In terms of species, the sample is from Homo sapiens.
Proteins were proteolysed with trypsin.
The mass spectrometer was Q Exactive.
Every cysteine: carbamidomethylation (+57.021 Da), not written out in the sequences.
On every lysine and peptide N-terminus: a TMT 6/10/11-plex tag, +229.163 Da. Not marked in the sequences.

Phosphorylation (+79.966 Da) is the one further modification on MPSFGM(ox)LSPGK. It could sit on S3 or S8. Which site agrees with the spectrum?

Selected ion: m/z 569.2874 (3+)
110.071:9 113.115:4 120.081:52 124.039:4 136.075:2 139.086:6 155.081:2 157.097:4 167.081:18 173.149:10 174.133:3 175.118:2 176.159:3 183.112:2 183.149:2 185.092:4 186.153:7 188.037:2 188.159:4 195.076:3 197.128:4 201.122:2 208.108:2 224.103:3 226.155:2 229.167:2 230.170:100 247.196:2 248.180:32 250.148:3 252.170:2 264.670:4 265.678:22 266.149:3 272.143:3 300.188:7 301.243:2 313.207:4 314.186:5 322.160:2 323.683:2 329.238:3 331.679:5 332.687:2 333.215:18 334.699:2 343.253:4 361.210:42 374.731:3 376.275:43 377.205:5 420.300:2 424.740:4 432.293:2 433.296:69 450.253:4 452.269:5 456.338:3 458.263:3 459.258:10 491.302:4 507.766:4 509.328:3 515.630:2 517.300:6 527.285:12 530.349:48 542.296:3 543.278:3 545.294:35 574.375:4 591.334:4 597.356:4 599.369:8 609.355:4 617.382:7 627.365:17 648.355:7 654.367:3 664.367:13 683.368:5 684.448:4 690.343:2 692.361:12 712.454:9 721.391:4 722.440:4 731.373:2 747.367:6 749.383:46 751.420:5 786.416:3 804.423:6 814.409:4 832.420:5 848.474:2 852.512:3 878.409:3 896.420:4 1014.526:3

Modification at S8 explains b3 at 545.294, b4 at 692.361 and b5 at 749.383; modification at S3 does not. So it is S8: MPSFGM(ox)LS(ph)PGK.

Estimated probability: 0.99
Matched peaks: 120.081 -> imm F; 155.081 -> PG internal; 157.097 -> PS-CO internal; 167.081 -> PS-H2O internal; 185.092 -> PS internal; 230.170 -> cleaved tag; 265.678 -> y3++; 300.188 -> y4-H3PO4++; 333.215 -> a1; 361.210 -> b1; 376.275 -> y1; 433.296 -> y2; 458.263 -> b2; 517.300 -> a3; 527.285 -> b3-H2O; 530.349 -> y3; 545.294 -> b3; 599.369 -> y4-H3PO4; 664.367 -> a4; 692.361 -> b4; 712.454 -> y5-H3PO4; 721.391 -> a5; 731.373 -> b5-H2O; 749.383 -> b5; 832.420 -> b6-CH4SO; 878.409 -> b6-H2O; 896.420 -> b6